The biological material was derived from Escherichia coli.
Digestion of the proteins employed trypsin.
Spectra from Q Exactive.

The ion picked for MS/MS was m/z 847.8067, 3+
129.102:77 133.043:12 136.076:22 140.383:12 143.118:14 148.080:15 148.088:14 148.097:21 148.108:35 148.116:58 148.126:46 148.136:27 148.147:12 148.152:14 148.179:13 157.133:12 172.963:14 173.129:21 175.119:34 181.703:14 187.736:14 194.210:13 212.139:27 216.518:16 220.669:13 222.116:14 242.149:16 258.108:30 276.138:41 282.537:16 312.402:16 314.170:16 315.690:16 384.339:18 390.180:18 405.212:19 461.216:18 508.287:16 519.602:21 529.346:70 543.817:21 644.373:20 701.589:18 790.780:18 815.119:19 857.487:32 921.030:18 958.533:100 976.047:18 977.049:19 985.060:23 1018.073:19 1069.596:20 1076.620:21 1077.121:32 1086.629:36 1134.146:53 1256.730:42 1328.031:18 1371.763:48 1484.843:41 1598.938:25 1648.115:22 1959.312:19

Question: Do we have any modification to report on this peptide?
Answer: Modified: yes (oxidation on M1).

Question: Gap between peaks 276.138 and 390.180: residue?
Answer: The spacing of 114.042 matches asparagine (N), whose residue mass is 114.043.

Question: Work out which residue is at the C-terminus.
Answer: The residue is arginine (R).

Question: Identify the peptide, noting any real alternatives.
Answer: M(+15.99)KNALQELIIDGIKTNVDLQIR
How sure: 99%

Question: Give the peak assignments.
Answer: [(175.119, "y(1)"), (529.346, "y(4)"), (644.373, "y(5)"), (857.487, "y(7)"), (958.533, "y(8)"), (1086.629, "y(9)"), (543.817, "y(9)(2+)"), (1256.730, "y(11)"), (1371.763, "y(12)"), (1484.843, "y(13)"), (1076.620, "y(19)(2+)"), (276.138, "b(2)"), (390.180, "b(3)"), (461.216, "b(4)"), (1069.596, "y(9)-NH3"), (976.047, "y(17)-NH3(2+)"), (212.139, "b(2)-CH4SO"), (1077.121, "y(19)(2+) M+1")]

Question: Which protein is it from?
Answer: Biotin carboxylase (accC, Q8X9B6), residues 402 to 423.

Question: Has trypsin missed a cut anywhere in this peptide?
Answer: The enzyme failed to cut after K2 and K14, giving a count of 2.

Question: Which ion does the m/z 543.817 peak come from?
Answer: The peak at m/z 543.817 comes from y(9)(2+), that is, the last 9 residues (KTNVDLQIR), charge 2+.

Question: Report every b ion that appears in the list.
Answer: b2, b3 and b4.